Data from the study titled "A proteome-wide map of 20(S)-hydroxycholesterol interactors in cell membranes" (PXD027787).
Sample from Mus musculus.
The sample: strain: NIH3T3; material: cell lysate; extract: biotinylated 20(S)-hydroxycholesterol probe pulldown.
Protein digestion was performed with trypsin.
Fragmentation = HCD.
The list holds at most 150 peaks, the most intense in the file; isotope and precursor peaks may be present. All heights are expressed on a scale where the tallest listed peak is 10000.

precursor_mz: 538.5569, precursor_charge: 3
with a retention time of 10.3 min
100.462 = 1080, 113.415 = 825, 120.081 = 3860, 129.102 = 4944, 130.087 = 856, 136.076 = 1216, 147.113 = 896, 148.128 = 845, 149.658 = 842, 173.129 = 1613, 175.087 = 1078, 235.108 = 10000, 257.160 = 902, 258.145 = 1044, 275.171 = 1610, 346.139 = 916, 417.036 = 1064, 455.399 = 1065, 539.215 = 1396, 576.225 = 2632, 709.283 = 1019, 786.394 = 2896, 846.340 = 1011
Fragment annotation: 120.081 (imm. F) | 129.102 (y1-H2O) | 130.087 (y1-NH3) | 147.113 (y1) | 235.108 (a2) | 257.160 (y2-H2O) | 258.145 (y2-NH3) | 275.171 (y2) | 346.139 (b3-H2O) | 576.225 (y10²⁺) | 709.283 (y6) | 846.340 (y7)
First choice: DFTVSAM(ox)HGDM(ox)DQK (prob. 90%)
Mods: oxidation on M7 and oxidation on M11; Chemical formula: C65H100N18O26S2; Theoretical neutral mass: 1612.6498 Da; Error: -0.5 ppm; Bonds covered: 5 of 13; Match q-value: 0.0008; Source protein: Eukaryotic initiation factor 4A-I (Eif4a1, P60843); Taxon: Mus musculus